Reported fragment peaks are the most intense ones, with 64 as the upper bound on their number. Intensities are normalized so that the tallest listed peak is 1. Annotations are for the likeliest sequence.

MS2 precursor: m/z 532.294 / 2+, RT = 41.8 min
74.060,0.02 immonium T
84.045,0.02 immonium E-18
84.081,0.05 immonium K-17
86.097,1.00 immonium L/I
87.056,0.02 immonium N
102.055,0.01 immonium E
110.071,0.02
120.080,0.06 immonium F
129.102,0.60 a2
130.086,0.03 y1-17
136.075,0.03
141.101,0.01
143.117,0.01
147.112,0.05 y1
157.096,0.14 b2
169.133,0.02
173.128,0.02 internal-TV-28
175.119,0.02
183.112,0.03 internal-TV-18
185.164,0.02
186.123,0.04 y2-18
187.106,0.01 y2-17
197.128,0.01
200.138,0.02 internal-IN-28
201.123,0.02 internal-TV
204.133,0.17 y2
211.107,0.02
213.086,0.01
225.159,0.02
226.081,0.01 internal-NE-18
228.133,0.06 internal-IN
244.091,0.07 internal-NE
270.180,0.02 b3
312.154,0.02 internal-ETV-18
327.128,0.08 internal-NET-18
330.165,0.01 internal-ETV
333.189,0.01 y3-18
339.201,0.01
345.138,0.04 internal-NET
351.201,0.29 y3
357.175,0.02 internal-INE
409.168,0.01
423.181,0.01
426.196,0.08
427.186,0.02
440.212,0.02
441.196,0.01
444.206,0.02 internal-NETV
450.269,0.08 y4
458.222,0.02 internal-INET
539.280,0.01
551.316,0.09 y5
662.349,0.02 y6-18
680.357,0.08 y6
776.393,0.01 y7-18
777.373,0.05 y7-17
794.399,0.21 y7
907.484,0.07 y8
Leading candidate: GVINETVFGK
Probability correct: 99%
PTMs: none; Elemental formula: C48H78N12O15; Theoretical neutral mass: 1062.5710 Da; Intensity explained: 91%; Protein's organism: Phaeodactylum tricornutum

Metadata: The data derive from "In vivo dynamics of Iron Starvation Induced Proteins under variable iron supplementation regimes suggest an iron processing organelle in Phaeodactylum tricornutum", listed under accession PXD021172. Biological source: Phaeodactylum tricornutum. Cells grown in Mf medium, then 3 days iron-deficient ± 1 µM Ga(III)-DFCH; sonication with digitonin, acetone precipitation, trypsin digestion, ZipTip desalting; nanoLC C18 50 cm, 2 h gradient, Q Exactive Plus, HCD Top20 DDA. Sample details: material: cells. Cleavage enzyme: trypsin. The instrument used was Q Exactive Plus.